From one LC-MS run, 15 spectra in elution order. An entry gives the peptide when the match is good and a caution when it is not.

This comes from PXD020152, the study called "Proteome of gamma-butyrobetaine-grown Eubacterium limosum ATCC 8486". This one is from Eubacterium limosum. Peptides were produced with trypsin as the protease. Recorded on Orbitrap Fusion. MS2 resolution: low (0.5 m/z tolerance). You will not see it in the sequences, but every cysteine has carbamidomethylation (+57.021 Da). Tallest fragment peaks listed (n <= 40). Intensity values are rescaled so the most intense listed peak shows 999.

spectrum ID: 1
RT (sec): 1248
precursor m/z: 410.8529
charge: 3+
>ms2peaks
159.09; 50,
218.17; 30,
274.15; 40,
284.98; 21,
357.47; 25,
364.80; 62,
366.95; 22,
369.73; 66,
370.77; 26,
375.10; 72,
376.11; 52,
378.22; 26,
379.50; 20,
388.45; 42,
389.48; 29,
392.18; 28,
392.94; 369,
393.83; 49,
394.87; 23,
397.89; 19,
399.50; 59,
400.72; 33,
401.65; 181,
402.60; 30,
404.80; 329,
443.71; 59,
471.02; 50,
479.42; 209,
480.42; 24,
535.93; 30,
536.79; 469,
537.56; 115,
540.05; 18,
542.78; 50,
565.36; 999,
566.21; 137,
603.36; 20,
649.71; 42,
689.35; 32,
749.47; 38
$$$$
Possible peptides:
#1 TGDAHVDCLDK (confidence 99%)
PTMs: only the fixed ones
Bonds covered: 6 of 10
Residues the ladder does not order: V6-D10
Assigned peaks: 565.36 is y10++; 536.79 is y9++; 404.80 is precursor-H2O+++; 479.42 is y8++; 443.71 is y7++; 542.78 is b10++; 159.09 is b2; 274.15 is b3; 749.47 is y6

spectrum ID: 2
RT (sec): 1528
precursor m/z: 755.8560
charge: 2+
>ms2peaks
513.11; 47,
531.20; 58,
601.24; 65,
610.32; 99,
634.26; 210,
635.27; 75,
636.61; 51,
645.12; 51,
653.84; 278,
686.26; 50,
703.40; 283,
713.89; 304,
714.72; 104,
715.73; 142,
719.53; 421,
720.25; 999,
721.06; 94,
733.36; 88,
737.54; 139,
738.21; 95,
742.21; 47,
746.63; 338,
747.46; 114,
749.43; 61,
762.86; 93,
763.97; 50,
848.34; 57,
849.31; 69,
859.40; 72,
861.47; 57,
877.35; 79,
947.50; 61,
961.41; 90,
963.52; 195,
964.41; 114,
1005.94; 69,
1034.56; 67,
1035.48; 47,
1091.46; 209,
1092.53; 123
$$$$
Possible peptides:
#1 GFSQGADDVSSEAIK (confidence 99%)
PTMs: none
Bonds covered: 9 of 14
Residues the ladder does not order: G1-F2, S11-K15
Assigned peaks: 746.63 is precursor-H2O++; 653.84 is y13++; 634.26 is y6; 1091.46 is y11; 963.52 is y9; 1092.53 is y11 M+1; 964.41 is b10; 610.32 is y12++; 733.36 is y7; 877.35 is b9; 859.40 is b9-H2O; 849.31 is a9; 1034.56 is y10; 531.20 is b6-NH3; 848.34 is y8; 1035.48 is y10 M+1

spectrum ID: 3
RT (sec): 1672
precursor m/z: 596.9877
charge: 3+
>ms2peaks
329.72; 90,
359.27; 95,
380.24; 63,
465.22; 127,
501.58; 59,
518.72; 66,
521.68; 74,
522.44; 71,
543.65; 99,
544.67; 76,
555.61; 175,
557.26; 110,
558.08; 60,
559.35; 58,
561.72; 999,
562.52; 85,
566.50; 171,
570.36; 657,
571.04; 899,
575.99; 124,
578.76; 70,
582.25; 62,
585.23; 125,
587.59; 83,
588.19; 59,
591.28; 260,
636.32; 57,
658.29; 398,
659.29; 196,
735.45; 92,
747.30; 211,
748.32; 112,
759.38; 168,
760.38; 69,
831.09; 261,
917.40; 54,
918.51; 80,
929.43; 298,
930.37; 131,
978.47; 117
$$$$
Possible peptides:
#1 KPMYNILGITPHNYK (confidence 99%)
PTMs: none
Bonds covered: 7 of 14
Residues the ladder does not order: P2-N5, P11-K15
Assigned peaks: 658.29 is y5; 929.43 is y8; 831.09 is y14++; 591.28 is precursor-H2O+++; 747.30 is b6; 659.29 is y5 M+1; 566.50 is b10++; 759.38 is y6; 930.37 is y8 M+1; 465.22 is y8++; 748.32 is b6 M+1; 557.26 is b10-H2O++; 329.72 is y5++; 521.68 is y9++; 578.76 is y10++; 760.38 is y6 M+1; 917.40 is b8

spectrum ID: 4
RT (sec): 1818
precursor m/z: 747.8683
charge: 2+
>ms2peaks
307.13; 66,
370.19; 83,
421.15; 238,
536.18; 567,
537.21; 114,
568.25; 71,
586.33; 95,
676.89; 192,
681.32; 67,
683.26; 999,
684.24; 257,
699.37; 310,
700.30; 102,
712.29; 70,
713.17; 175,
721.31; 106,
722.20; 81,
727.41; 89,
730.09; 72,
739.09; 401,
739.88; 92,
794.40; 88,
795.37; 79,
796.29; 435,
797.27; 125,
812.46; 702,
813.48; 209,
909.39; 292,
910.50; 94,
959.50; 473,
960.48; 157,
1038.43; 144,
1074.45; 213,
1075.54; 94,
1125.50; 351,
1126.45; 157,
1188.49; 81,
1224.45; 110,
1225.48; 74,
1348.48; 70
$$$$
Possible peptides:
#1 AAQVSELIFDNCK (confidence 99%)
PTMs: only the fixed ones
Bonds covered: 12 of 12
Residues the ladder does not order: none
Assigned peaks: 683.26 is y5; 812.46 is b8; 536.18 is y4; 959.50 is b9; 796.29 is y6; 739.09 is precursor-H2O++; 1125.50 is y9; 699.37 is b7; 909.39 is y7; 684.24 is y5 M+1; 421.15 is y3; 1074.45 is b10; 813.48 is b8 M+1; 676.89 is y11++; 1126.45 is y9 M+1; 960.48 is b9 M+1; 1038.43 is y8; 797.27 is y6 M+1; 537.21 is y4 M+1; 1224.45 is y10; 700.30 is b7 M+1; 586.33 is b6; 910.50 is y7 M+1; 1075.54 is b10 M+1; 794.40 is b8-H2O; 370.19 is b4; 1188.49 is b11; 1225.48 is y10 M+1; 568.25 is b6-H2O; 712.29 is y12++; 1348.48 is b12; 681.32 is b7-H2O; 307.13 is y2

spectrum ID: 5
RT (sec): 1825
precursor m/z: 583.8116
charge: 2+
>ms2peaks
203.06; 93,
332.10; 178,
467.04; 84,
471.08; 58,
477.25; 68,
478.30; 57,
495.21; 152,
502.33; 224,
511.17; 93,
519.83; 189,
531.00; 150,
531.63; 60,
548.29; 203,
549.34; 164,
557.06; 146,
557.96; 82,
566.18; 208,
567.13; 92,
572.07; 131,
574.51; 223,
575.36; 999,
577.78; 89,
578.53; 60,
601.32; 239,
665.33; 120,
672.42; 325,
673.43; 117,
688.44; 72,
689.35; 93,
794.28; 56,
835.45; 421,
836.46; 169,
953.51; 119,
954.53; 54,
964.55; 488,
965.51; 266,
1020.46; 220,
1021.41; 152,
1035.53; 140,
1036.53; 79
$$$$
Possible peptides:
#1 MAEYAVELIK (confidence 99%)
PTMs: none
Bonds covered: 8 of 9
Residues the ladder does not order: none
Assigned peaks: 964.55 is y8; 835.45 is y7; 672.42 is y6; 965.51 is y8 M+1; 601.32 is y5; 502.33 is y4; 1020.46 is b9; 566.18 is b5; 332.10 is b3; 836.46 is y7 M+1; 495.21 is b4; 1021.41 is b9 M+1; 1035.53 is y9; 665.33 is b6; 673.43 is y6 M+1; 203.06 is b2; 567.13 is b5 M+1; 1036.53 is y9 M+1; 477.25 is b4-H2O; 794.28 is b7

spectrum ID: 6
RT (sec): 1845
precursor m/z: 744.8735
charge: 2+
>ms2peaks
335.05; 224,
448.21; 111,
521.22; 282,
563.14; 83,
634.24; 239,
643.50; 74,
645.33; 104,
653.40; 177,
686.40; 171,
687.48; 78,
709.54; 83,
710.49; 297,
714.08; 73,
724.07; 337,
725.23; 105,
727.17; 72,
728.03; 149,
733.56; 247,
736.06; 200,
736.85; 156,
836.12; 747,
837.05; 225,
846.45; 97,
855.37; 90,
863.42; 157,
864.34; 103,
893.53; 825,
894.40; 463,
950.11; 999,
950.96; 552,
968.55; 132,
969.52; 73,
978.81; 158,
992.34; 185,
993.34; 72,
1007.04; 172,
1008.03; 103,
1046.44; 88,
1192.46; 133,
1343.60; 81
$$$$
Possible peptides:
#1 EIAEAEVILCGER (confidence 90%)
PTMs: only the fixed ones
Bonds covered: 4 of 12
Residues the ladder does not order: E1-E4, A5-E6, V7-I8, C10-R13
Assigned peaks: 521.22 is y4; 634.24 is y5; 736.06 is precursor-H2O++; 968.55 is b9; 846.45 is y7; 855.37 is b8; 1046.44 is y9; 643.50 is b6; 969.52 is b9 M+1

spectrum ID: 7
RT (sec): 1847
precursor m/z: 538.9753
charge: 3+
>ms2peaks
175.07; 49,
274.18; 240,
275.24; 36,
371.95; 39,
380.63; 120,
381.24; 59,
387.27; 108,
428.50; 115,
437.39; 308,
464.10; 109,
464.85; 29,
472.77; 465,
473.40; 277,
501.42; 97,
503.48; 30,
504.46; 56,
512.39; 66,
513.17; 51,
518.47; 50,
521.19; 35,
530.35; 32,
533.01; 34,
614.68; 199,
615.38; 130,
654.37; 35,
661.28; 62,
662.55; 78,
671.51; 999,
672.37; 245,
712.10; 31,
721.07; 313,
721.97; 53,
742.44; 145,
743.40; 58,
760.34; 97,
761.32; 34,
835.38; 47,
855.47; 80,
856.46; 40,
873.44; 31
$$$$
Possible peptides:
#1 RGDGQFVLAGNILVR (confidence 99%)
PTMs: none
Bonds covered: 9 of 14
Residues the ladder does not order: R1-G4, Q5-F6, N11-I12
Assigned peaks: 671.51 is y6 or b13++; 472.77 is b9++; 721.07 is b14++; 437.39 is b8++; 274.18 is y2; 614.68 is b12++; 742.44 is y7; 615.38 is y11++; 380.63 is b7++; 428.50 is y8++ or b8-H2O++; 387.27 is y3; 501.42 is b10++; 760.34 is b7; 661.28 is b6; 743.40 is y7 M+1; 175.07 is y1; 654.37 is y6-NH3; 761.32 is b7 M+1; 873.44 is b8

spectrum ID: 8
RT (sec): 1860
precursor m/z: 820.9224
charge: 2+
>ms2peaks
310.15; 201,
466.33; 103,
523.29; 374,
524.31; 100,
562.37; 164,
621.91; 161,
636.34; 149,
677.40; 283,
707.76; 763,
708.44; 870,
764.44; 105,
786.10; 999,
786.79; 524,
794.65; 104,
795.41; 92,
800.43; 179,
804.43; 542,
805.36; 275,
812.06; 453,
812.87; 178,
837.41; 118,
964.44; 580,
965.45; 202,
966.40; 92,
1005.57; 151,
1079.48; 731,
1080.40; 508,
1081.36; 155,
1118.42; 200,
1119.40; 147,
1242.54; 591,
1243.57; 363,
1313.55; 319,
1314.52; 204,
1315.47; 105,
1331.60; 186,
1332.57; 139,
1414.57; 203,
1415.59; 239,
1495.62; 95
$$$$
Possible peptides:
#1 LITAYDCPALGGVYK (confidence 99%)
PTMs: only the fixed ones
Bonds covered: 11 of 14
Residues the ladder does not order: P8-A9, G12-V13, Y14-K15
Assigned peaks: 707.76 is y13++; 1079.48 is y10; 1242.54 is y11; 964.44 is y9; 804.43 is y8; 1080.40 is y10 M+1; 812.06 is precursor-H2O++; 523.29 is y5; 1243.57 is y11 M+1; 1313.55 is y12; 677.40 is b6; 805.36 is y8 M+1; 1314.52 is y12 M+1; 1414.57 is y13; 965.45 is y9 M+1; 310.15 is y2 or b3-H2O; 1118.42 is b10; 1331.60 is b13; 562.37 is b5; 621.91 is y11++; 1005.57 is b9; 636.34 is y6; 1119.40 is b10 M+1; 1332.57 is b13 M+1; 837.41 is b7; 764.44 is y14++; 466.33 is y4; 524.31 is y5 M+1

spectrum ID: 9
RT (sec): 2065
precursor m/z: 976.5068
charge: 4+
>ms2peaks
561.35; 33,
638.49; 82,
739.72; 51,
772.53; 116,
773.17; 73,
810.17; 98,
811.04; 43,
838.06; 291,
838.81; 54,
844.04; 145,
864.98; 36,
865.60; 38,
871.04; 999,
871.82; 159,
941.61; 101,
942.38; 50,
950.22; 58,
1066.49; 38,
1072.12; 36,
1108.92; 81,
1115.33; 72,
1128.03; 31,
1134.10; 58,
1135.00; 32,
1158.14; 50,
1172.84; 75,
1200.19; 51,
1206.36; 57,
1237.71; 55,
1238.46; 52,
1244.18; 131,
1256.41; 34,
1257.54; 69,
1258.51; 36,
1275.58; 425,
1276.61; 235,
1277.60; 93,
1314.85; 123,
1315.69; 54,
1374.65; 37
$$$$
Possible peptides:
#1 TEPGFKGDTATGANKPATLETGAVITVPLFVEEGDTIR (confidence 60%)
#2 anything else (confidence 40%)
Assigned peaks: 871.04 is b27-H2O+++; 1275.58 is y11; 1276.61 is y11 M+1; 844.04 is b26+++; 1314.85 is b27++; 772.53 is b24+++; 810.17 is b25+++; 638.49 is y11++; 1108.92 is b23++; 1158.14 is b24++; 1374.65 is y12; 561.35 is y5

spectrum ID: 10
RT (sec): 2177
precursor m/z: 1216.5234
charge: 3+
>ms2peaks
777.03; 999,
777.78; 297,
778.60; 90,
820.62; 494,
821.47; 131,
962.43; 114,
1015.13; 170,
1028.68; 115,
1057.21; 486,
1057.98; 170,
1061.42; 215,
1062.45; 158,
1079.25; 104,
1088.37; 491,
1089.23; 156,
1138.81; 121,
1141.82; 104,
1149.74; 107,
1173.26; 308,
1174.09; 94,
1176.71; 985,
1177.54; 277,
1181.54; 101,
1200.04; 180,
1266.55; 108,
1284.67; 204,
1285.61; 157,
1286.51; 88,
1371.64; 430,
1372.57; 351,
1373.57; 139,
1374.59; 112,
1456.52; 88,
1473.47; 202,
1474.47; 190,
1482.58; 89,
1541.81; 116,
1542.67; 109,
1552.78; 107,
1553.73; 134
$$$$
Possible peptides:
#1 QAQDQNSETDDAGIFDCLSPGEQDQFNAYLDR (confidence 90%)
PTMs: only the fixed ones
Bonds covered: 7 of 31
Residues the ladder does not order: Q1-N6, S7-D10, D11-A12, G13-I14, F15-L18, P20-A28, Y29-R32
Assigned peaks: 777.03 is y13++; 820.62 is y14++; 1088.37 is y18++; 1173.26 is y20++; 1541.81 is b28++; 1266.55 is y22++; 1552.78 is y13; 1482.58 is y26++; 1456.52 is b14-NH3

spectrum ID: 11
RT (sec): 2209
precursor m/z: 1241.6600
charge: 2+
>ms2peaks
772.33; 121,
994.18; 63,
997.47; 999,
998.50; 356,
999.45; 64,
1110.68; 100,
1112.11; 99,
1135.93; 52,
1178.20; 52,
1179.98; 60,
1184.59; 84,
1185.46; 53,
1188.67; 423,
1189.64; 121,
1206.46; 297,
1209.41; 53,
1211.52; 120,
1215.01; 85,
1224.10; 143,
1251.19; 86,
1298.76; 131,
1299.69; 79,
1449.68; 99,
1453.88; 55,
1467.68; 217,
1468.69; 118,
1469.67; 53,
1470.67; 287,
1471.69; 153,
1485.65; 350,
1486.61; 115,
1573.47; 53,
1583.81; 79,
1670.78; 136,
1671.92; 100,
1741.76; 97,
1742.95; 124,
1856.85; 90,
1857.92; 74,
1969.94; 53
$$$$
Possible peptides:
#1 LEGNVIDASIGDSTLPQGINDIIK (confidence 99%)
PTMs: none
Bonds covered: 11 of 23
Residues the ladder does not order: L1-V5, G11-D12, P16-Q17, G18-K24
Assigned peaks: 997.47 is y9; 998.50 is y9 M+1; 1485.65 is b15; 1470.67 is y14; 1467.68 is b15-H2O; 1471.69 is y14 M+1; 1670.78 is y16; 1298.76 is y12; 1742.95 is y17 M+1; 772.33 is y7; 1211.52 is y11; 1468.69 is b15-H2O M+1; 1486.61 is b15 M+1; 1110.68 is y10; 1671.92 is y16 M+1; 1741.76 is y17; 1856.85 is y18; 1184.59 is b12; 1299.69 is y12 M+1; 1583.81 is y15; 1857.92 is y18 M+1; 1185.46 is b12 M+1; 1969.94 is y19

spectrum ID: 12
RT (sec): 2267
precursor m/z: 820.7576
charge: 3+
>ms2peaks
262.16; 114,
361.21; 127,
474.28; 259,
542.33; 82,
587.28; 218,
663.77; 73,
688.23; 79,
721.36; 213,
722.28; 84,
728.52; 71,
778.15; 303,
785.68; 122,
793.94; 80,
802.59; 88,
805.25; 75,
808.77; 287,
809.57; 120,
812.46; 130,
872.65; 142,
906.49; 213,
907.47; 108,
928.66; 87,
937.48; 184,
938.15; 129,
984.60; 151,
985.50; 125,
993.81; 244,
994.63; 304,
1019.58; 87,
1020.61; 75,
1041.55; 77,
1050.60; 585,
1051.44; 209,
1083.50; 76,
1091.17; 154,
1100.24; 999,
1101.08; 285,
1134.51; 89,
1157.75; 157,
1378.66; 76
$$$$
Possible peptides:
#1 LRIDDEELVDQDLSTMLLVDK (confidence 99%)
PTMs: none
Bonds covered: 10 of 20
Residues the ladder does not order: L1-L8, D10-Q11, S14-M16
Assigned peaks: 1100.24 is b19++; 1050.60 is b18++; 778.15 is b13++; 474.28 is y4; 993.81 is b17++; 587.28 is y5; 721.36 is b12++; 906.49 is y8; 937.48 is b16++; 1157.75 is b20++; 1091.17 is b19-H2O++; 984.60 is b8; 812.46 is b14-H2O++; 361.21 is y3; 262.16 is y2; 907.47 is y8 M+1; 1134.51 is y10; 1019.58 is y9; 928.66 is b16-H2O++; 542.33 is b9++; 1041.55 is b18-H2O++; 1083.50 is b9; 663.77 is b11++

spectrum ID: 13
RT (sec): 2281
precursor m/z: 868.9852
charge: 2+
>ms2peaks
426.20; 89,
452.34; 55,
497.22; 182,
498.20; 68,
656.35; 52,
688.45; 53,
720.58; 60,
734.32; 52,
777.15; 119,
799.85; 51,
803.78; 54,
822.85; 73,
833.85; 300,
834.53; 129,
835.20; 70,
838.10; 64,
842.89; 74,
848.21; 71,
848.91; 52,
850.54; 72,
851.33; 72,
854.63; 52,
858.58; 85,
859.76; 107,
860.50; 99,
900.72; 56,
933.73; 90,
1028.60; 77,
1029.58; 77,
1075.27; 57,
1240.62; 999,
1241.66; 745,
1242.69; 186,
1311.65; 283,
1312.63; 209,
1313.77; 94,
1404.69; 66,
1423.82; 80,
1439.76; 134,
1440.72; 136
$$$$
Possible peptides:
#1 SPIQAPDGLAVELLWK (confidence 99%)
PTMs: none
Bonds covered: 8 of 15
Residues the ladder does not order: S1-P2, P6-D7, G8-L9, A10-V11, E12-L14, W15-K16
Assigned peaks: 1240.62 is y11; 1241.66 is y11 M+1; 1311.65 is y12; 1312.63 is y12 M+1; 497.22 is b5; 1440.72 is y13 M+1; 1439.76 is y13; 777.15 is y14++; 859.76 is precursor-H2O++; 426.20 is b4; 858.58 is y7; 1028.60 is y9; 498.20 is b5 M+1; 1404.69 is b14; 720.58 is y13++; 688.45 is y5; 656.35 is y12++

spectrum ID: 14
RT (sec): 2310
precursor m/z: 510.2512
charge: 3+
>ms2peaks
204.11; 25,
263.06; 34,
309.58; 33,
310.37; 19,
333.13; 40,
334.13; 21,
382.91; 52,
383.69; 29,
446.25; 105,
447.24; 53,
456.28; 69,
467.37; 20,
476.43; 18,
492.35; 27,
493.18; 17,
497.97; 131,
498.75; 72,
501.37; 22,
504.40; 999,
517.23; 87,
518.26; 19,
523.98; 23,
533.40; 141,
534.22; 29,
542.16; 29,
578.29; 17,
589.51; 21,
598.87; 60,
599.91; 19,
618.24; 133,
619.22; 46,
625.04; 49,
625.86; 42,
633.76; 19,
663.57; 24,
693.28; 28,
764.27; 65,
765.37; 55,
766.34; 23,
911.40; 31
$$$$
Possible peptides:
#1 FDAMLDAFTALEGK (confidence 99%)
PTMs: none
Bonds covered: 9 of 13
Residues the ladder does not order: F1-D2, A3-L5, G13-K14
Assigned peaks: 504.40 is precursor-H2O+++; 618.24 is y6; 497.97 is b9-H2O++; 446.25 is y4; 517.23 is y5; 456.28 is b8++; 764.27 is b7; 619.22 is y6 M+1; 333.13 is y3; 263.06 is b2; 911.40 is b8; 542.16 is b10++; 693.28 is b6; 204.11 is y2; 518.26 is y5 M+1; 578.29 is b5

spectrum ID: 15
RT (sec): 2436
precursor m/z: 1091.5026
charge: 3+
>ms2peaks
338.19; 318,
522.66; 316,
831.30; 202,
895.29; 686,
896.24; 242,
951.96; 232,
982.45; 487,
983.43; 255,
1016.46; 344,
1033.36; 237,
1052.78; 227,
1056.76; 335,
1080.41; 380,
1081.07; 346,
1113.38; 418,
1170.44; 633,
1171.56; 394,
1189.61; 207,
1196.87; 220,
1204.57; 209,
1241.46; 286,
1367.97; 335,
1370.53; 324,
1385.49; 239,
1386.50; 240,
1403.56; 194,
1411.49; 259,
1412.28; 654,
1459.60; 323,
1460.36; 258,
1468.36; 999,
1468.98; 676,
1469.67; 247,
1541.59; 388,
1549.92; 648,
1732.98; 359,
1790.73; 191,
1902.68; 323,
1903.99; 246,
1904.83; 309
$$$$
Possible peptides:
#1 VVDTTGAGDTFTGYYLAGIEAGMSDEEAIYR (confidence 90%)
PTMs: none
Bonds covered: 12 of 30
Residues the ladder does not order: V1-Y14, Y15-L16, G18-I19, D25-A28
Assigned peaks: 1468.36 is b29++; 895.29 is y7; 1549.92 is b30++; 1170.44 is y10; 982.45 is y8; 1113.38 is y9; 1171.56 is y10 M+1; 1080.41 is b22++; 1732.98 is b17; 1016.46 is b20++; 1370.53 is y12; 1902.68 is b19; 338.19 is y2; 1241.46 is y11; 1411.49 is b28++; 983.43 is y8 M+1; 896.24 is y7 M+1; 1386.50 is b14 M+1; 1385.49 is b14; 951.96 is b19++; 1204.57 is b13-H2O; 1189.61 is b24++; 831.30 is b16++